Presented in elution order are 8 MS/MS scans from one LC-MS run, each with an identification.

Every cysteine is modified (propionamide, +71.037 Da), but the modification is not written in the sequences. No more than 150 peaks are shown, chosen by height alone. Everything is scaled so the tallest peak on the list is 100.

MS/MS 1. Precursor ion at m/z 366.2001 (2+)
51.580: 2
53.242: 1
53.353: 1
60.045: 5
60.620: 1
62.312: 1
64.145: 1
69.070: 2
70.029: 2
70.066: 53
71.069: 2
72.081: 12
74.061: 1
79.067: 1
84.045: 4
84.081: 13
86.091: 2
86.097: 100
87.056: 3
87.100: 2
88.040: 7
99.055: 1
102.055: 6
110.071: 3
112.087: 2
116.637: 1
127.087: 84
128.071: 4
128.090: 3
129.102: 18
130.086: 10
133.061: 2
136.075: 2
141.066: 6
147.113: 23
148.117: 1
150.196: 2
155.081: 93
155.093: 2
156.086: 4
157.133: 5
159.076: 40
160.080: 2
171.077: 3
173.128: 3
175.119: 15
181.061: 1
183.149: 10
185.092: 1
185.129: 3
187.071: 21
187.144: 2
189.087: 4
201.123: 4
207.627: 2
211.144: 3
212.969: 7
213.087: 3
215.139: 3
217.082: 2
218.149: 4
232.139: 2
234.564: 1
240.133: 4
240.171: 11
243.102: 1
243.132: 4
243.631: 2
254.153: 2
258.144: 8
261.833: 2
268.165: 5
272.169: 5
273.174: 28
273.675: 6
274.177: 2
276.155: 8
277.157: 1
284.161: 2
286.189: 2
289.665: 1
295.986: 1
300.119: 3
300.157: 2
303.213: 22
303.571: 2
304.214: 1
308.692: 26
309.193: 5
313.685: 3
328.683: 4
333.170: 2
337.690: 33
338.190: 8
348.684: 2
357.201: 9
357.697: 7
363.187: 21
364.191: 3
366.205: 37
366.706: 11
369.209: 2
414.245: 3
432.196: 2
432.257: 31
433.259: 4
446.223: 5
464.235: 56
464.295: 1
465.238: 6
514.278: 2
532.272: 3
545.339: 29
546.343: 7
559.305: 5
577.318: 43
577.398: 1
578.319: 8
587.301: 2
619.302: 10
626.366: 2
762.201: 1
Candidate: GPITSEK
Reliability: almost certain, 99%
Formula: C31H54N8O12
Matched intensity: 59%
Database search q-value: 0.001
Protein: Cytochrome P450 20A1 (CYP20A1, Q5E980)
Residues the ladder does not order: none
Fragment annotation: L/I immonium = 86.097, b2 = 155.081, a2 = 127.087, y4 = 464.235, P immonium = 70.066, y5 = 577.318, y6++ = 337.690, y1 = 147.113, y3 = 363.187, y1-H2O = 129.102, K-NH3 immonium = 84.081, a3 = 240.171, y1-NH3 = 130.086, int PI-CO = 183.149, y5 13C = 578.319, y2 = 276.155, y6++ 13C = 338.190, y2-H2O = 258.144, y4 13C = 465.238, E immonium = 102.055, b3 = 268.165, y4-H2O = 446.223, y5-H2O = 559.305, S immonium = 60.045, y6-H2O++ = 328.683, E-H2O immonium = 84.045, int TS = 189.087, b2 13C = 156.086, int TS-H2O = 171.077, int IT = 215.139, a2 13C = 128.090, int PI = 211.144, y3 13C = 364.191, L/I immonium 13C = 87.100, int SE = 217.082, b4 = 369.209, P immonium 13C = 71.069, int IT-CO = 187.144, y2 13C = 277.157, y1 13C = 148.117, T immonium = 74.061

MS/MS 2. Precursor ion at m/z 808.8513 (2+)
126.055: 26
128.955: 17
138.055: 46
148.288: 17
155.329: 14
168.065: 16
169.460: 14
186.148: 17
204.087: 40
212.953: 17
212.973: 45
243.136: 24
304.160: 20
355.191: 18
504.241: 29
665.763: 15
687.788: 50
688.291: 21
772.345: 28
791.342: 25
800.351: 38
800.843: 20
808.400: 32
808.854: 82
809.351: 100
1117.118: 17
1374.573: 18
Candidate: LEGSEQNSHMAEER
Reliability: highly likely, 90%
Formula: C63H101N21O27S
Matched intensity: 51%
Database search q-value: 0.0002
Protein: Na(+)/H(+) exchange regulatory cofactor NHE-RF3 (PDZK1, Q3T0X8)
Residues the ladder does not order: L1-E2, G3-S8, H9-M10, A11-E12, E13-R14
Fragment annotation: prec++ 13C = 809.351, prec++ = 808.854, y12++ = 687.788, prec-NH3++ = 800.351, y4 = 504.241, y6 = 772.345, b2 = 243.136, y12++ 13C = 688.291, y2 = 304.160, y12 = 1374.573

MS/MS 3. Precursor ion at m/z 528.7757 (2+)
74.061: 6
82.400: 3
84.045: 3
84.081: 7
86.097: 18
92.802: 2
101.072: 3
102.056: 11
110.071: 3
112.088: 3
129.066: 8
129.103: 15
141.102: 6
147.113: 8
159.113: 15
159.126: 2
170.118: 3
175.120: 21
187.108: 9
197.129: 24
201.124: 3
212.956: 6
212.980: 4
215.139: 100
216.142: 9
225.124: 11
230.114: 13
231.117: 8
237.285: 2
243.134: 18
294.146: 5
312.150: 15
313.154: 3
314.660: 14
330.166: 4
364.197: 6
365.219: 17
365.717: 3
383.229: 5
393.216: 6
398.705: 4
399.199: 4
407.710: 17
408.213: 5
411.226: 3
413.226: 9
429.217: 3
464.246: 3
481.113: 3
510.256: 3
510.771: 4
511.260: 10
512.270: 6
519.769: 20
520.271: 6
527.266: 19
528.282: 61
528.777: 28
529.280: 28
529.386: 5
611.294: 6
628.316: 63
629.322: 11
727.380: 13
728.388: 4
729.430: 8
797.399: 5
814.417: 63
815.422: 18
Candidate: EISVTNTHR
Reliability: almost certain, 99%
Formula: C43H73N15O16
Matched intensity: 69%
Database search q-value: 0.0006
Residues the ladder does not order: T5-N6, T7-H8
Fragment annotation: a2 = 215.139, y5 = 628.316, y7 = 814.417, prec++ 13C = 529.280, prec++ = 528.777, y1 = 175.120, prec-H2O++ = 519.769, b2 = 243.134, y7 13C = 815.422, L/I immonium = 86.097, y7++ = 407.710, int SV-CO = 159.113, b3-H2O = 312.150, y5++ = 314.660, y6 = 727.380, y5 13C = 629.322, a1 = 102.056, b2-H2O = 225.124, y3 = 413.226, int SV = 187.108, a2 13C = 216.142, y6++ = 364.197, prec-H2O++ 13C = 520.271, T immonium = 74.061, b5-H2O = 512.270, y5-NH3 = 611.294, y7-NH3 = 797.399, y7++ 13C = 408.213, b3 = 330.166, y7-NH3++ = 399.199, y6 13C = 728.388, y7-H2O++ = 398.705, E-H2O immonium = 84.045, int IS = 201.124, y8++ = 464.246, H immonium = 110.071, b4-H2O = 411.226, R-NH3 immonium = 112.088, b3-H2O 13C = 313.154

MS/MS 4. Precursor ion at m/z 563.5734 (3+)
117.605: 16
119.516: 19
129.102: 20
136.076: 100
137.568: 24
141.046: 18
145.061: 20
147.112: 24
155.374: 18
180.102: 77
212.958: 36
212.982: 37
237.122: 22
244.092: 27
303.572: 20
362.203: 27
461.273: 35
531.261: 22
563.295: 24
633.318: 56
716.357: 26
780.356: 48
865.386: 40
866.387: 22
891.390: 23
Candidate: SGENETYQM(ox)GDVSQK
Reliability: highly likely, 90%
Formula: C67H105N19O30S
Matched intensity: 51%
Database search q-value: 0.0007
Protein: Single-stranded DNA-binding protein, mitochondrial (SSBP1, Q32PB0)
Residues the ladder does not order: S1-G2, E3-Q8, G10-D11, S13-Q14
Fragment annotation: Y immonium = 136.076, y6 = 633.318, y7 = 780.356, y4 = 461.273, int EN = 244.092, y3 = 362.203, y7-CH4SO = 716.357, y1 = 147.112, y8-NH3 = 891.390, y1-H2O = 129.102, b2 = 145.061

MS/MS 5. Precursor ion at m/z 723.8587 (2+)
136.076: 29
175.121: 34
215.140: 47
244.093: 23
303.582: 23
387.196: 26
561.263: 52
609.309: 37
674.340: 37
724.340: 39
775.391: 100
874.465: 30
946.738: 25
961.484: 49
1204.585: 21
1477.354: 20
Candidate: ELNESVTLSSPDR
Reliability: almost certain, 99%
Formula: C59H99N17O25
Matched intensity: 71%
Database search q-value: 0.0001
Protein: Nuclear pore complex protein Nup155 (NUP155, A0A3Q1M9F3)
Residues the ladder does not order: E1-L2, N3-E4, P11-D12
Fragment annotation: y7 = 775.391, y5 = 561.263, y9 = 961.484, a2 = 215.140, y6 = 674.340, y1 = 175.121, y8 = 874.465, y3 = 387.196, int NE = 244.093, y11 = 1204.585

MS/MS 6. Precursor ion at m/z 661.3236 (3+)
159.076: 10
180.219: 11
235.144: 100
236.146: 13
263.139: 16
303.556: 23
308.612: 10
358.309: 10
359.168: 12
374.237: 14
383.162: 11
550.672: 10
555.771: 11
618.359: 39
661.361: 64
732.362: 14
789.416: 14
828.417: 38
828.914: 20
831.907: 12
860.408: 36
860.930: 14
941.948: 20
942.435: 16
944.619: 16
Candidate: VYGTVFHM(ox)NQGNPFNLK
Reliability: highly likely, 90%
Formula: C90H132N24O25S
Matched intensity: 62%
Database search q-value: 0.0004
Residues the ladder does not order: T4-Q10, G11-N12, P13-F14, N15-K17
Fragment annotation: a2 = 235.144, y5 = 618.359, y15-CH4SO++ = 828.417, y15++ = 860.408, y15-CH4SO++ 13C = 828.914, y16++ = 941.948, b2 = 263.139, y3 = 374.237, y7 = 789.416, a2 13C = 236.146, y14++ = 831.907, int NPF = 359.168, int GT = 159.076

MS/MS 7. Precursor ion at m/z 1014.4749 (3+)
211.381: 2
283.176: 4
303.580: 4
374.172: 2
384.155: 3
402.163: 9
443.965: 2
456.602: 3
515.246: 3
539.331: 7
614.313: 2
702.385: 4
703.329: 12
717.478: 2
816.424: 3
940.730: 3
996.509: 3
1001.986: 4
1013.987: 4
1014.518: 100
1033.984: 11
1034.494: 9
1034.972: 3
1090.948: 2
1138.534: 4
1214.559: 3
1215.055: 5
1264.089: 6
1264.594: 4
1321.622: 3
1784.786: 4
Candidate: SGDAAIVDM(ox)VPGKPM(ox)CVESFSDYPPLGR
Reliability: highly likely, 90%
Formula: C131H205N33O44S3
Matched intensity: 36%
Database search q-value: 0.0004
Residues the ladder does not order: S1-A5, D8-V10, P11-K13, P14-E18, S19-D22, P24-R28
Fragment annotation: y18++ = 1033.984, b5 = 402.163, y18++ 13C = 1034.494, y5 = 539.331, y22++ = 1264.089, y21++ 13C = 1215.055, y18-CH4SO++ = 1001.986, y6 = 702.385, y10 = 1138.534, y15 = 1784.786, y22++ 13C = 1264.594, int PGK = 283.176, b5-H2O = 384.155, y21++ = 1214.559, b6 = 515.246, b7 = 614.313

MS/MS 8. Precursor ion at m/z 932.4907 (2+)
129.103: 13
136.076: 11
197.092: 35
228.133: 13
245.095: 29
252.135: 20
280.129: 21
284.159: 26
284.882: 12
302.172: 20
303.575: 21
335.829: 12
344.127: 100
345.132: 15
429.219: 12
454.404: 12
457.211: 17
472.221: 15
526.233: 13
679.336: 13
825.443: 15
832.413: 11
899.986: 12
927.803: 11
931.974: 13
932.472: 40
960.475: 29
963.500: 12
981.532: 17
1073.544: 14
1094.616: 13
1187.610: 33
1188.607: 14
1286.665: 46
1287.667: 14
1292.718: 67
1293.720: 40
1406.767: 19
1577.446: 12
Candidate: TTVYIVNIQDIDSQVR
Reliability: highly likely, 90%
Formula: C81H134N22O28
Matched intensity: 27%
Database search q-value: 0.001
Protein: Cadherin related family member 2 (CDHR2, A0ABI0NJ88)
Residues the ladder does not order: T1-V3, Y4-I5, D10-R16
Fragment annotation: y11 = 1286.665, y10 = 1187.610, y8 = 960.475, b3-H2O = 284.159, b3 = 302.172, y8-NH3++ = 472.221, y11 13C = 1287.667, y10 13C = 1188.607, y9 = 1073.544, Y immonium = 136.076, y7 = 832.413

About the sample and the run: Derived from Bos taurus. Conditions of this sample: strain: German Holstein; material: kidney cortex and medulla; medium: total mixed ration, 15% crude protein. enzyme=trypsin. Measured on Q Exactive HF.